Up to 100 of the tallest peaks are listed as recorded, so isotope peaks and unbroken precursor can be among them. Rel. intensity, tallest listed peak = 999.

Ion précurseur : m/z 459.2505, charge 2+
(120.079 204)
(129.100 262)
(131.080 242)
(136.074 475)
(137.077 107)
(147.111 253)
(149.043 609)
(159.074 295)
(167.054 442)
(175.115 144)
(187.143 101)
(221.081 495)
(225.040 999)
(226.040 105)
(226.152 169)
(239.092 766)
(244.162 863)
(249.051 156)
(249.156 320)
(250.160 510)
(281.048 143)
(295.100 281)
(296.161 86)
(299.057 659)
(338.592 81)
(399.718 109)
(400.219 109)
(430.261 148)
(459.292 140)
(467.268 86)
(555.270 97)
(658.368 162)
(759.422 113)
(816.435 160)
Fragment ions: [(147.111, "y1"), (244.162, "y2"), (430.261, "y4"), (658.368, "y6"), (816.435, "y8"), (159.074, "b2"), (129.100, "y1-H2O"), (226.152, "y2-H2O"), (399.718, "y8-H2O²⁺"), (131.080, "a2"), (400.219, "y8-H2O²⁺+i")]
Leading candidate: TGTDISVPK, probability 99%
Monoisotopic mass: 916.4866 Da
Error: -0.1 ppm
Matched intensity: 28%
Bond coverage: 6 of 8
Precursor neutral mass: 916.486 Da
Order taken from the database: D4-I5, S6-V7

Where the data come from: RNA-centric pull-down of plant proteins with RNA fragment baits; proteomic LC-MS/MS on an Orbitrap Exploris 480. Experimental condition: organism: Nicotiana benthamiana. The protein sample was treated with trypsin for digestion. Spectra were acquired by HCD fragmentation; the instrument was Orbitrap Exploris 480.